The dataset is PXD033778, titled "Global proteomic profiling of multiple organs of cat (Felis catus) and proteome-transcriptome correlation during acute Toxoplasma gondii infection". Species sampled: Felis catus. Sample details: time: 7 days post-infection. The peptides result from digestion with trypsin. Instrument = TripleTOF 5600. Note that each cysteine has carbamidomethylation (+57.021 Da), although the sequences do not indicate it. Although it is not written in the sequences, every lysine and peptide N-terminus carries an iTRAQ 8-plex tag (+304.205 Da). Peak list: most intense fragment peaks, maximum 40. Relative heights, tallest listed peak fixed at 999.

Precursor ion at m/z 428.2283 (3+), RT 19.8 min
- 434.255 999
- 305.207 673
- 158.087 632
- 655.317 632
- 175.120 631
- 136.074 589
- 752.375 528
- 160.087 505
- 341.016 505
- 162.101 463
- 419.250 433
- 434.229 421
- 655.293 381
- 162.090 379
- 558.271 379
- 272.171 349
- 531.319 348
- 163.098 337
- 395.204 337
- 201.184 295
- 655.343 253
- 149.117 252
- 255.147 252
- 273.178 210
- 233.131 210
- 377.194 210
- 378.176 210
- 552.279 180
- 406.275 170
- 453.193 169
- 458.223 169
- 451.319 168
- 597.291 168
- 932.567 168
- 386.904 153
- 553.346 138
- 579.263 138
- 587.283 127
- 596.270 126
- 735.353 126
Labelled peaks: y1 = 175.120, y3 = 395.204, y4 = 558.271, y5 = 655.317, y6 = 752.375, b1 = 434.255, y3-H2O = 377.194, y3-NH3 = 378.176, y6-NH3 = 735.353, Imm-Y = 136.074
Interpretation: EPPPYGYR (0.99)
Calculated monoisotopic mass: 1281.6660 Da
Error: -2.3 ppm
Explained intensity: 35%
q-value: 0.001
Measured neutral mass: 1281.663 Da
Order not fixed by the main ion series: G6-Y7